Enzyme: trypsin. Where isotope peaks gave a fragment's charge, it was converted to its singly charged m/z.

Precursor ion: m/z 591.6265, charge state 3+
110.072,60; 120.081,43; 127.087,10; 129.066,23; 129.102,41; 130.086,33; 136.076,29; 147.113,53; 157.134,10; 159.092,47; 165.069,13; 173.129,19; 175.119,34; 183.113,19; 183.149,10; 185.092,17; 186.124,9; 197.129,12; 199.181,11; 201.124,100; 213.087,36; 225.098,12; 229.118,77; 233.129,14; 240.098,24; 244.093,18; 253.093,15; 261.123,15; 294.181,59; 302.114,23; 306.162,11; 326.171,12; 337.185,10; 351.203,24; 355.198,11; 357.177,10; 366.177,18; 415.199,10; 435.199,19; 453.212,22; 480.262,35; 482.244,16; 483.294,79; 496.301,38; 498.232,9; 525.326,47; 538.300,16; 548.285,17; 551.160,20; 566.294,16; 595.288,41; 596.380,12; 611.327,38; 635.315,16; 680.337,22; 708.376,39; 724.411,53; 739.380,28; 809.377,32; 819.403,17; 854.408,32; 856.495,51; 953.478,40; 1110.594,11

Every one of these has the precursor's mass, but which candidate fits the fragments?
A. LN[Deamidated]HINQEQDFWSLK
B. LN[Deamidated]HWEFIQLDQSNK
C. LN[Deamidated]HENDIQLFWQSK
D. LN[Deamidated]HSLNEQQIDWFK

D, that is, LN[Deamidated]HSLNEQQIDWFK. Looking at matched b and y ions, we get 3 for A, 3 for B, 4 for C and 11 for D.

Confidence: 0.95
Fragment annotation: 110.07: imm(H); 120.08: imm(F); 129.10: y1-H2O; 130.09: y1-NH3; 147.11: y1; 159.09: imm(W); 201.12: a2; 225.10: int HS; 229.12: b2; 244.09: int NE; 253.09: int N[Deamidated]H; 294.18: y2; 302.11: int DW; 357.18: int LNE; 366.18: b3; 415.20: int IDW; 435.20: b4-H2O; 453.21: b4; 480.26: y3; 538.30: a5; 548.29: b5-H2O; 566.29: b5; 595.29: y4; 680.34: b6; 708.38: y5; 809.38: b7; 819.40: y6-NH3